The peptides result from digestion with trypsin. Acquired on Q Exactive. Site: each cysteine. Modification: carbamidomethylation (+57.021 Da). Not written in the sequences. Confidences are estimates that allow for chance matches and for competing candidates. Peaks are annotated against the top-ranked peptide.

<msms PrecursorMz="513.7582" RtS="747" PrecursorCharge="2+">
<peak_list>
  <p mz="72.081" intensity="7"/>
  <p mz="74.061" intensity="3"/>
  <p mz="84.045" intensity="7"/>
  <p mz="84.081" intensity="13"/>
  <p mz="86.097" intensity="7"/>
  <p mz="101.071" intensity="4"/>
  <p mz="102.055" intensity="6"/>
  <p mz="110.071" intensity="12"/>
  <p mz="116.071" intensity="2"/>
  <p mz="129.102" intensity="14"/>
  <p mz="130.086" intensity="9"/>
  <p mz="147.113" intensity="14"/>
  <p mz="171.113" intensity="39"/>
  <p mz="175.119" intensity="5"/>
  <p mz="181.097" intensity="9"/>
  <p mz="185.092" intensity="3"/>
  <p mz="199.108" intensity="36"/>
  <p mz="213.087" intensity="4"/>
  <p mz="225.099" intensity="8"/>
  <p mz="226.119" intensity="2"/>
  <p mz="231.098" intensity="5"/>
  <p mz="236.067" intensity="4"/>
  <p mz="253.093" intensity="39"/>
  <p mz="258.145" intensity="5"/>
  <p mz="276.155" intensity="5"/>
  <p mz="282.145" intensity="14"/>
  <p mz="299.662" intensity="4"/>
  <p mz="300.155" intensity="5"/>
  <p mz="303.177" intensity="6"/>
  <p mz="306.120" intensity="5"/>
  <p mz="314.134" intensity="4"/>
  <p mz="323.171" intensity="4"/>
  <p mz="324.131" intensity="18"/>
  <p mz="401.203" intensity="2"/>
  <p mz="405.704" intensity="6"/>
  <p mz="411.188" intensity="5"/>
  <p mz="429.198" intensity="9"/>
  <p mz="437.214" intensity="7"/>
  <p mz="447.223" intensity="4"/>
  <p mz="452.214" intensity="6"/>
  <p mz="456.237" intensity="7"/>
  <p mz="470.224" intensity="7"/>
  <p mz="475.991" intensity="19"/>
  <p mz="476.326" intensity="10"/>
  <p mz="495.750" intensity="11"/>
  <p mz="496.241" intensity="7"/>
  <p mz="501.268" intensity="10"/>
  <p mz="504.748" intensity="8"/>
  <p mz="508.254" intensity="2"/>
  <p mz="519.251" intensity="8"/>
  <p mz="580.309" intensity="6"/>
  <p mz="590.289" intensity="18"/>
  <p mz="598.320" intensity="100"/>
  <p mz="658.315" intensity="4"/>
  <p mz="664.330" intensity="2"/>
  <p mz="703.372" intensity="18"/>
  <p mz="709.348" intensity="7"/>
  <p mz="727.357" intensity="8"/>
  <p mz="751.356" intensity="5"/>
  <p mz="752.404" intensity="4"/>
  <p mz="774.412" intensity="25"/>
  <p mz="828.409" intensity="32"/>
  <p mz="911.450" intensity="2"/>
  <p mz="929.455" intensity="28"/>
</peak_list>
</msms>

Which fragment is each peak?
74.06 = T immonium, 84.05 = E-H2O immonium, 84.08 = K-NH3 immonium, 101.07 = Q immonium, 102.06 = E immonium, 129.10 = y1-H2O, 130.09 = y1-NH3, 147.11 = y1, 171.11 = a2, 181.10 = b2-H2O, 199.11 = b2, 213.09 = internal TE-H2O, 226.12 = internal PQ, 231.10 = internal TE, 258.15 = y2-H2O, 276.16 = y2, 282.15 = b3-H2O, 299.66 = y5^2, 300.16 = b3, 323.17 = internal PPQ, 401.20 = a4, 405.70 = y7-H2O^2, 411.19 = b4-H2O, 429.20 = b4, 452.21 = internal EPPQ, 501.27 = y4, 504.75 = precursor-H2O^2, 580.31 = y5-H2O, 598.32 = y5, 709.35 = y6-H2O, 727.36 = y6, 751.36 = b7, 828.41 = y7, 911.45 = y8-H2O, 929.46 = y8

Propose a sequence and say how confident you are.
PTTEPPQEK, confident, 99%

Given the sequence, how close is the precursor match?
Error -1.1 ppm vs. calculated m/z 513.7587.

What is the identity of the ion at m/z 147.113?
m/z 147.113 corresponds to y1, i.e. the last residue (K), charge 1+.

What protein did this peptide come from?
Cell envelope integrity EipB family protein (F7D13_12000, A0ABX6EJB7, Methylocystis rosea), residues 193 to 201 (shared; other genes: 1).